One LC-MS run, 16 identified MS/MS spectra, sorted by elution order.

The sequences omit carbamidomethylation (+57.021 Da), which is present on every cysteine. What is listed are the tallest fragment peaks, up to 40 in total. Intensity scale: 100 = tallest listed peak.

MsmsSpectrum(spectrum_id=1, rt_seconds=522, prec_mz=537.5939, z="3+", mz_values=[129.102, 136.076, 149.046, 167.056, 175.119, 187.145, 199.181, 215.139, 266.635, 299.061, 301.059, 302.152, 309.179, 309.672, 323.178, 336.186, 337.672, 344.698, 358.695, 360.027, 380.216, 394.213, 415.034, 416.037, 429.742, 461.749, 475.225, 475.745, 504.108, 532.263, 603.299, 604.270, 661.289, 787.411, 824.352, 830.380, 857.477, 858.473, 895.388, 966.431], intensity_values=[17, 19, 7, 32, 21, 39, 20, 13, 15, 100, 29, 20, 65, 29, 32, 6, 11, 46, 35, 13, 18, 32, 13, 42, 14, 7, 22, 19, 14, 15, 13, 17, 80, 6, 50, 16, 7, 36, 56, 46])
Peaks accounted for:
136.076,imm Y
175.119,y1
266.635,b4^2
323.178,b5^2
358.695,b6^2
394.213,b7^2
475.225,y4
475.745,b8^2
532.263,b4
604.270,y5
661.289,y6
787.411,b7
824.352,y7
895.388,y8
966.431,y9
Call: HKEHIAAYGEGNER [0.99]

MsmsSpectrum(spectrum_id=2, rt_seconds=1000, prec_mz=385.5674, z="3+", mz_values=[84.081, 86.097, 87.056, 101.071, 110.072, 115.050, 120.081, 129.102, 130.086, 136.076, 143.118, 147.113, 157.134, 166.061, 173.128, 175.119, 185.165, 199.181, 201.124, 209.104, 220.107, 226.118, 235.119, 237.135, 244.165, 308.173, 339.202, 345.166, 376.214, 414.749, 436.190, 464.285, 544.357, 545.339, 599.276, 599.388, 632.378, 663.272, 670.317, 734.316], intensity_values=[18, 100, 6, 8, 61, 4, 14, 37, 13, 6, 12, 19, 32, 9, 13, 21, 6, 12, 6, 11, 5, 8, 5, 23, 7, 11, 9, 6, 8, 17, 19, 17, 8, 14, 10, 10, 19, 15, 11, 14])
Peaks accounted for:
84.081,imm K-NH3
86.097,imm L/I
87.056,a2
101.071,imm Q
115.050,b2
129.102,y1-H2O
130.086,y1-NH3
147.113,y1
244.165,y2
414.749,y7^2
464.285,y8^2
599.388,y5
Call: GGIVTQVKQPK [0.99]

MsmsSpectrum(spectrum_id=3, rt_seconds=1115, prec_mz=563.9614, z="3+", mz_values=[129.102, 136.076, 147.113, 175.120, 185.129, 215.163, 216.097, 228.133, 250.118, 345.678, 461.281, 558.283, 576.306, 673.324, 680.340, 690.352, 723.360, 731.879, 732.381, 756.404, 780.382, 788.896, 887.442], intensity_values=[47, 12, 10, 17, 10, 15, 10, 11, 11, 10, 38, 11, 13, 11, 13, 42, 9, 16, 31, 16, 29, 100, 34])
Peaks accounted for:
175.120,y1
216.097,int NT
228.133,b2
345.678,y6^2
461.281,y4
558.283,parent-NH3^3
576.306,y5
673.324,y6-NH3
690.352,y6
723.360,y13-NH3^2
731.879,y13^2
756.404,b7
780.382,y14-NH3^2
788.896,y14^2
887.442,b8
Call: INTDRGVMLNDGKTR [0.99]

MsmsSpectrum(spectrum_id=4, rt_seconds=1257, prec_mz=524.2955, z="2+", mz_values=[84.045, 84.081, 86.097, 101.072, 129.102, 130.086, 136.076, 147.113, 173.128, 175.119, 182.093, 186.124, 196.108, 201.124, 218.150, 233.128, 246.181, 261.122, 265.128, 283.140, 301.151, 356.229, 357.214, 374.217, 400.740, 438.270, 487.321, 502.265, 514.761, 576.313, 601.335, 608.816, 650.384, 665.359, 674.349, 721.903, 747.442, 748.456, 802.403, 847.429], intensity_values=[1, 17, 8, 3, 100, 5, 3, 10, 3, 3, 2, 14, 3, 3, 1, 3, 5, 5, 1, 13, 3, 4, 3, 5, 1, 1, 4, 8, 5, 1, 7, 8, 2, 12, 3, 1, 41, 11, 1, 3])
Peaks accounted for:
84.045,imm Q-NH3
84.081,imm K-NH3
86.097,imm L/I
101.072,imm Q
129.102,y1-H2O
130.086,y1-NH3
136.076,imm Y
147.113,y1
246.181,y2
283.140,b3-H2O
301.151,b3
356.229,y3-H2O
357.214,y3-NH3
374.217,y6^2
438.270,y7^2
487.321,y4
502.265,int PYIQ
601.335,int PYIQV
650.384,y5
674.349,b6
747.442,y6
802.403,b7
Call: DGKPYIQVK [0.99]

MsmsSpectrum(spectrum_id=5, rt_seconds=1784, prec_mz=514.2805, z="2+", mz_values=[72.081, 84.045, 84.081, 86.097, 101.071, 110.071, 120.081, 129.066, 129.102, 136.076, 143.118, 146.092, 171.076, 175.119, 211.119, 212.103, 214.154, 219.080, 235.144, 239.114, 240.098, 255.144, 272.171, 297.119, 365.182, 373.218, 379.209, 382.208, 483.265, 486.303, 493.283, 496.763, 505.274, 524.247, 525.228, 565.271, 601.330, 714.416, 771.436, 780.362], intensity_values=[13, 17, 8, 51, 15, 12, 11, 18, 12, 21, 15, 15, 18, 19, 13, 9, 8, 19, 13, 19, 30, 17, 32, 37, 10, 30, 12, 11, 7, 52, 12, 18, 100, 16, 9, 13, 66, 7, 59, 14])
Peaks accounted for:
84.045,imm Q-NH3
86.097,imm L/I
101.071,a1
175.119,y1
235.144,y4-NH3^2
239.114,b2-H2O
240.098,b2-NH3
255.144,y2-NH3
272.171,y2
297.119,b3-NH3
373.218,y3
486.303,y4
505.274,parent-H2O^2
524.247,b5-H2O
525.228,b5-NH3
601.330,y5
714.416,y6
771.436,y7
Call: QQGLDITPR [0.99]

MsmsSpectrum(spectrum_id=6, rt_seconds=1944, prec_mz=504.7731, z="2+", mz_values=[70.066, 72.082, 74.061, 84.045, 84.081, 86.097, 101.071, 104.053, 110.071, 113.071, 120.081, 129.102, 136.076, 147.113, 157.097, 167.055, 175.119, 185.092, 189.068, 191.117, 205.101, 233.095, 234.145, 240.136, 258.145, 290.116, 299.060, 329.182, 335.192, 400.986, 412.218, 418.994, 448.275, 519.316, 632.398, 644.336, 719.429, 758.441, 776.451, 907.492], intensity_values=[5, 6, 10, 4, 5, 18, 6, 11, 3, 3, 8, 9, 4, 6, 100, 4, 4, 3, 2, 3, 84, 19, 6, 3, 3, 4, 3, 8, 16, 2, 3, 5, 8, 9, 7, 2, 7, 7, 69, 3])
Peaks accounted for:
74.061,a1
84.081,imm K-NH3
86.097,imm L/I
104.053,imm M
129.102,y1-H2O
147.113,y1
189.068,int MG
205.101,a2
233.095,b2
234.145,y2
240.136,int GSL-H2O
258.145,int GSL
290.116,b3
329.182,int GSLA
335.192,y3
448.275,y4
519.316,y5
632.398,y6
719.429,y7
758.441,y8-H2O
776.451,y8
907.492,y9
Call: TMGSLALTSK [0.99]

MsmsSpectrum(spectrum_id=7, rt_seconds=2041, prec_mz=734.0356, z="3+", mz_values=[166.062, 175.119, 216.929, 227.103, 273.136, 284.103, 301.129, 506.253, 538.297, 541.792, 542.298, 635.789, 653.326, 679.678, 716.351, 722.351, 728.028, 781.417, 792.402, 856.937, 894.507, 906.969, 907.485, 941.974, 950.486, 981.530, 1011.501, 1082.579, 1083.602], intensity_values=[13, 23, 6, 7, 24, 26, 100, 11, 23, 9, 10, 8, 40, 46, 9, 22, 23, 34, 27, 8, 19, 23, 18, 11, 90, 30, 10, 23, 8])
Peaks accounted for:
175.119,y1
273.136,a2
301.129,b2
538.297,y4
541.792,y9^2
542.298,y9^2 iso1
653.326,y5
679.678,y18^3
728.028,parent-H2O^3
781.417,y6
792.402,y14^2
894.507,y7
906.969,y16^2
941.974,y17-NH3^2
950.486,y17^2
981.530,y8
1082.579,y9
Call: YHSTKSGDELTSLKDYVTR [0.99]

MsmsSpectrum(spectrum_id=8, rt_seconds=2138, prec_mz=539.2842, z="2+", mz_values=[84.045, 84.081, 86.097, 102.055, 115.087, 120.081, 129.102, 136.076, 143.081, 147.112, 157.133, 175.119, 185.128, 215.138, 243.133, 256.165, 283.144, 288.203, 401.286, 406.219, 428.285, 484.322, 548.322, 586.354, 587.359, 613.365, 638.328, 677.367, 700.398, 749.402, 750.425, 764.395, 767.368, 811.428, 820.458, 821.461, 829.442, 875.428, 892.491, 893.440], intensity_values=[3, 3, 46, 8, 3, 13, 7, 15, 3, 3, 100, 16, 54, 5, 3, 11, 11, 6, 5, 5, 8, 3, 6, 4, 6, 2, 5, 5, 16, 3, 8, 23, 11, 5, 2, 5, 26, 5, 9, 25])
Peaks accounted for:
84.045,imm E-H2O
86.097,imm L/I
102.055,imm E
157.133,a2
175.119,y1
185.128,b2
215.138,int LE-CO
243.133,int LE
288.203,y2
401.286,y3
484.322,y4-CH4SO
548.322,y4
613.365,y5-CH4SO
677.367,y5
700.398,y6-CH4SO
764.395,y6
829.442,y7-CH4SO
875.428,y7-H2O
893.440,y7
Call: ALESEM[Oxidation]LLR [0.99]

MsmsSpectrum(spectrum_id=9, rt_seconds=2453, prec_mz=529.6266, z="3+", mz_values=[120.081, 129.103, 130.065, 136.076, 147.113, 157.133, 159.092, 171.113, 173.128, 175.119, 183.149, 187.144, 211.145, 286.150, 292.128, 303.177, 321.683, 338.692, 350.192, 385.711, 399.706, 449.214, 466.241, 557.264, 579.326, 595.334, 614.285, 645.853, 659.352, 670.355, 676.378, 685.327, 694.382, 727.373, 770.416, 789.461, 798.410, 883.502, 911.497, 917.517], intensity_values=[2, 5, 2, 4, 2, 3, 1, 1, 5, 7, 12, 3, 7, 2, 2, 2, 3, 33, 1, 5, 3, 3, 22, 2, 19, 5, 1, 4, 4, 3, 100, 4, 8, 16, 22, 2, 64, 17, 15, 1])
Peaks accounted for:
136.076,imm Y
171.113,int LG
175.119,y1
183.149,int LP-CO
211.145,int LP
286.150,y2-NH3
292.128,int YQ
303.177,y2
338.692,y5^2
399.706,b8^2
449.214,y3-NH3
466.241,y3
557.264,b5
579.326,y4
659.352,y5-NH3
670.355,b6
676.378,y5
727.373,b7
770.416,a8
789.461,y6
798.410,b8
883.502,a9
911.497,b9
917.517,y8
Call: AEREALGALPLYQR [0.99]

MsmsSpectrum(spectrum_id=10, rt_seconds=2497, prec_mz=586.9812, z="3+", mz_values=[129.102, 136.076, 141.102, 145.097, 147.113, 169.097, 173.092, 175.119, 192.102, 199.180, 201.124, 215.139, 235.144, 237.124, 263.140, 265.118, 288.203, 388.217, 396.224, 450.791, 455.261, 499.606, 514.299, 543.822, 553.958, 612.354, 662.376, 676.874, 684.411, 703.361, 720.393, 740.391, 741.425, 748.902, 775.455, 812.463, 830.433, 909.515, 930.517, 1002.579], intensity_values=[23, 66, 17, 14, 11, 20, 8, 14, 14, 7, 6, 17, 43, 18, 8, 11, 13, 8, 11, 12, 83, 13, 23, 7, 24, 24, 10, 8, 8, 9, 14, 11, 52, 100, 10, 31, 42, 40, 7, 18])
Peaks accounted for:
136.076,imm Y
175.119,y1
235.144,a2
263.140,b2
450.791,y7^2
499.606,y13^3
543.822,y9^2
553.958,y14^3
612.354,y10^2
676.874,y11^2
720.393,y12^2
740.391,y13-NH3^2
748.902,y13^2
830.433,y14^2
Call: VYGSEHADILRVPFR [0.99]

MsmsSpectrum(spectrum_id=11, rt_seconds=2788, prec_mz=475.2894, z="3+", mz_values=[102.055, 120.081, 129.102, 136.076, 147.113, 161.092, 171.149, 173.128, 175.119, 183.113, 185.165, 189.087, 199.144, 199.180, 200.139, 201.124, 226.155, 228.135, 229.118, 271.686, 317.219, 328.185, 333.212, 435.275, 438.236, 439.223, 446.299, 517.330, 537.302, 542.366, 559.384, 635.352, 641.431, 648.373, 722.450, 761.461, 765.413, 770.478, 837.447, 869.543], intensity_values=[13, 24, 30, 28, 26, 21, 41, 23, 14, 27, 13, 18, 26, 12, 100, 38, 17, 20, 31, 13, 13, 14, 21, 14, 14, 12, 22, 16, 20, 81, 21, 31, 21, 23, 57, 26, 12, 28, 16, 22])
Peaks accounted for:
102.055,imm E
129.102,y1-H2O
147.113,y1
271.686,y5^2
317.219,y3
328.185,int DIV
435.275,y8^2
438.236,b4-H2O
439.223,b4-NH3
537.302,b5-H2O
542.366,y5
641.431,y6
765.413,b7-H2O
770.478,y7
869.543,y8
Call: QDIVVVEVPKLGK [0.99]

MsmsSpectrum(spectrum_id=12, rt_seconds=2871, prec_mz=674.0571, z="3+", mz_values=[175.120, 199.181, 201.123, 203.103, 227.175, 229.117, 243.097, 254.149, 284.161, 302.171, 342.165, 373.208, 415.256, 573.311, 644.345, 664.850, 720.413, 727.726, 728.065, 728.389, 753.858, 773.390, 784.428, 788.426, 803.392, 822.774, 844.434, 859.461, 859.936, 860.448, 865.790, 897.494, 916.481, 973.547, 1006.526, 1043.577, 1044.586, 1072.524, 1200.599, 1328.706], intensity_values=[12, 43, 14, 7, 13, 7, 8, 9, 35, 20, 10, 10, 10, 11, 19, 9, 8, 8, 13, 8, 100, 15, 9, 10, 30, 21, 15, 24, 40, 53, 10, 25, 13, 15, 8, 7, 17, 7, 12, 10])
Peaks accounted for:
175.120,y1
199.181,a2
227.175,b2
254.149,int GPV
573.311,y5
644.345,y6
664.850,y12^2
773.390,y7
844.434,y8
897.494,y17^2
1072.524,y10
1200.599,y11
1328.706,y12
Call: LIGPVLVKQDLAEANANVR [0.99]

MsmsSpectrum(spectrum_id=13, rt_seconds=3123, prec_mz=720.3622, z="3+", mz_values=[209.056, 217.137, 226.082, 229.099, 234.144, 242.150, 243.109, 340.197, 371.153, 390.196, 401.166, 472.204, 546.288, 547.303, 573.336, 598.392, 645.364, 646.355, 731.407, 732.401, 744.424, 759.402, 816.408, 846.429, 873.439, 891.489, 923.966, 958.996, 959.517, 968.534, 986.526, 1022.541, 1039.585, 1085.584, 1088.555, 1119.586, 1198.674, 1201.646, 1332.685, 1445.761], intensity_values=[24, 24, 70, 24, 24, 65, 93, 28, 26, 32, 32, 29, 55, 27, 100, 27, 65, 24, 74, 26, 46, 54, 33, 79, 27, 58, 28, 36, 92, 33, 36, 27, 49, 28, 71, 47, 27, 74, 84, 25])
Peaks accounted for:
226.082,b2-NH3
234.144,y2
243.109,b2
340.197,int PNK
401.166,int ADVD
573.336,y5
731.407,y7
816.408,y15^2
846.429,y8
958.996,y18^2
959.517,y9
1088.555,y10
1201.646,y11
1332.685,y12
1445.761,y13
Call: NQADVDALMLELDGTPNKSK [0.99]

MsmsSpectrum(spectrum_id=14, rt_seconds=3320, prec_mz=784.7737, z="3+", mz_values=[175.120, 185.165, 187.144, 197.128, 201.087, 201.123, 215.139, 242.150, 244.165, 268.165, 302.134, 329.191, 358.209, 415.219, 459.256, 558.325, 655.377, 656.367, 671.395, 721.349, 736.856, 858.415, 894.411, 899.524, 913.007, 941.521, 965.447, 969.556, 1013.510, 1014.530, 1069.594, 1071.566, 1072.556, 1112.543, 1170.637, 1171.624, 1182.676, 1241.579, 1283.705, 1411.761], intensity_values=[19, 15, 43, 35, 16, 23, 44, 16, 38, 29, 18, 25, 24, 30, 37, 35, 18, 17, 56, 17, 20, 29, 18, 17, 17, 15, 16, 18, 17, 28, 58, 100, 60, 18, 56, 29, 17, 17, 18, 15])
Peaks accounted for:
187.144,a2
197.128,b2-H2O
201.087,int AE
201.123,int VT
215.139,b2
242.150,int QI
244.165,y2
268.165,b3-H2O
302.134,int TAE
358.209,y3
415.219,b4
459.256,y4
558.325,y5
899.524,y8
913.007,y17^2
941.521,b9
969.556,y18^2
1014.530,y9
1069.594,b10
1071.566,y10
1170.637,y11
1182.676,b11
1283.705,y12
1411.761,y13
Call: LTAEIGEKVQIVGDDLLVTNPK [0.99]

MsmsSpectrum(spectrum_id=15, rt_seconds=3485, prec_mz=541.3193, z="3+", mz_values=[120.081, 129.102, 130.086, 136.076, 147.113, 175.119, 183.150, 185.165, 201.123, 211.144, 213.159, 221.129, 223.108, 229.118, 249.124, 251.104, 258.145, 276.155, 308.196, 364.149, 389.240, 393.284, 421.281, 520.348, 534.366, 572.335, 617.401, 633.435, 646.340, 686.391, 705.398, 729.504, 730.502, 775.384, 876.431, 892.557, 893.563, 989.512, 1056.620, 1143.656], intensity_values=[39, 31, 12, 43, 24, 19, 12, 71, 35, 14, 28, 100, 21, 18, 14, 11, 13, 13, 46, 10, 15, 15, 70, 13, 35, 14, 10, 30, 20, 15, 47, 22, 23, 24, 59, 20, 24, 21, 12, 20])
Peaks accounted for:
129.102,y1-H2O
130.086,y1-NH3
147.113,y1
185.165,a2
213.159,b2
258.145,y2-H2O
276.155,y2
308.196,int PPL
389.240,y3
421.281,int PPLI
520.348,b5
534.366,int PPLII
633.435,b6
646.340,y5
705.398,y12^2
775.384,y6
876.431,y7
989.512,y8
Call: IVPPLIITEQELEK [0.99]

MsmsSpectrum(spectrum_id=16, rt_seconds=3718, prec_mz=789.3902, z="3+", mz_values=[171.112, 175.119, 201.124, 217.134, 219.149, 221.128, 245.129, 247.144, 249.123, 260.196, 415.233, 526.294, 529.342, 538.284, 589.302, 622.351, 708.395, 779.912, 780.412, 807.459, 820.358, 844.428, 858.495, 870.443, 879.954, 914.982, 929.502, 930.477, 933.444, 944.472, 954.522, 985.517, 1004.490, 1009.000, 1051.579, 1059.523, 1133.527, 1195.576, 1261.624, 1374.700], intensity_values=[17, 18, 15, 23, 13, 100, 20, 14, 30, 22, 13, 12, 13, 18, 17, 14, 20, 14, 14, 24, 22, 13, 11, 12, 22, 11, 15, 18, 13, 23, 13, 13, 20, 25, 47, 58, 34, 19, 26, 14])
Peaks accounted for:
175.119,y1
221.128,a2
249.123,b2
779.912,y13^2
780.412,y13^2 iso1
820.358,y6
844.428,y14^2
879.954,y15^2
933.444,y7
944.472,y16^2
1004.490,y8
1009.000,y17^2
1059.523,y18^2
1133.527,y9
1261.624,y10
1374.700,y11
Call: TFTEEAEALLKEAIQEQMER [0.99]

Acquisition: Proteolytic enzyme: trypsin. Which instrument? Q Exactive HF.